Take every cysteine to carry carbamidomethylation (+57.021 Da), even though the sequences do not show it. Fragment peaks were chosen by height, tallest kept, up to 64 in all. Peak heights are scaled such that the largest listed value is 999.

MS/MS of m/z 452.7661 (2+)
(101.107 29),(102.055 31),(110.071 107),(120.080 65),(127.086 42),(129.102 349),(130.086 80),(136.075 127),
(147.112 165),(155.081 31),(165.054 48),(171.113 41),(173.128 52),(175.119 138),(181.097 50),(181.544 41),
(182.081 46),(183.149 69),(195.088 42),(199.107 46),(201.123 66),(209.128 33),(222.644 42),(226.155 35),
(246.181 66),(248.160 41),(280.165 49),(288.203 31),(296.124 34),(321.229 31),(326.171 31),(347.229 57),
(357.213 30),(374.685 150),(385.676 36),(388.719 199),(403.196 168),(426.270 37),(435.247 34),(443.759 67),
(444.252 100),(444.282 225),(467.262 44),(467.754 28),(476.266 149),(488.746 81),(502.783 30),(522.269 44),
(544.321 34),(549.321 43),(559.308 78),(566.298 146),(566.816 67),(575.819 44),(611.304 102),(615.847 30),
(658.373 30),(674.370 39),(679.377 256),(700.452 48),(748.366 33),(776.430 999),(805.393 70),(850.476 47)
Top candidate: KPLDLYR
Match confidence: good
Modified residues: none
Share of listed intensity explained: 39%
Bonds covered: 4 of 6
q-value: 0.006
From protein: AT-rich interactive domain-containing protein 1A (ARID1A, O14497)
Residues: 1047-1053
Protein's organism: Homo sapiens
Stretches of unproven order: D4-Y6
Peak identities: {"a1": 101.11, "immonium Y": 136.08, "y1": 175.12, "b2-NH3": 209.13, "b2": 226.16, "b3-H2O": 321.23, "internal PLD": 326.17, "y6^2+": 388.72, "prec-H2O^2+": 443.76, "prec-NH3^2+": 444.25, "y4": 566.30, "y5": 679.38, "y6": 776.43}

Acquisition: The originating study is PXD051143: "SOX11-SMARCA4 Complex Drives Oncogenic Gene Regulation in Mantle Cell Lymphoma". The biological source of the sample is Homo sapiens. Conditions of this sample: strain: JVM2; material: nuclear protein extract; genotype: BioID2 only (control); treatment: doxycycline 0.1 ug/mL and biotin 50 uM; time: 24 h; extract: streptavidin pull-down of biotinylated proteins. The proteins were cleaved with trypsin. Tandem mass spectra were obtained on Orbitrap Fusion Lumos by means of HCD fragmentation.